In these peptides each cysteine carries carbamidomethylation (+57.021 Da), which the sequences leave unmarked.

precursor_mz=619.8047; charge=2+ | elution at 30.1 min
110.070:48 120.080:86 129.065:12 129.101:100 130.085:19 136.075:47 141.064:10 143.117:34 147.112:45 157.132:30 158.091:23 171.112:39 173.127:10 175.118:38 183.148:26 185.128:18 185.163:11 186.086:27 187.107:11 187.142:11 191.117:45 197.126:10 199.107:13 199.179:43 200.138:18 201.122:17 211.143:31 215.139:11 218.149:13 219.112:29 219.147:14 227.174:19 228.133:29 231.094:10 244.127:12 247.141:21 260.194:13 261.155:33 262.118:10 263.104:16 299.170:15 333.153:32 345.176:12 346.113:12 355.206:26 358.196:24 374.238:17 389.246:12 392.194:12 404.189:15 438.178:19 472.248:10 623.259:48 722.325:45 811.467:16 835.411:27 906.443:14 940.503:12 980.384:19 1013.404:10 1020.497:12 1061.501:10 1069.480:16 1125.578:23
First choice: AFNALVGQCMK, probability 0.99
Chemical formula: C53H87N15O15S2
Intensity explained: 37%
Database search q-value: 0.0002
Order taken from the database: A1-F2, G7-Q8, C9-M10
Peak labels: y1-H2O (129.10) | imm. F (120.08) | y5 (623.26) | a2 (191.12) | y1 (147.11) | y6 (722.33) | b3 (333.15) | b2 (219.11) | y7 (835.41) | y1-NH3 (130.09) | y3 (438.18) | b4 (404.19) | int NAL (299.17) | y8 (906.44) | y9 (1020.50) | int GQC (346.11)

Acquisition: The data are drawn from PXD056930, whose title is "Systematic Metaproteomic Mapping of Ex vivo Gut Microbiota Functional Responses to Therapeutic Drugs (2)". Conditions of this sample: organism: human gut metagenome; material: feces (ex vivo cultured gut microbiota). The proteins underwent trypsin digestion. Instrument and fragmentation method: Orbitrap Exploris 480, HCD.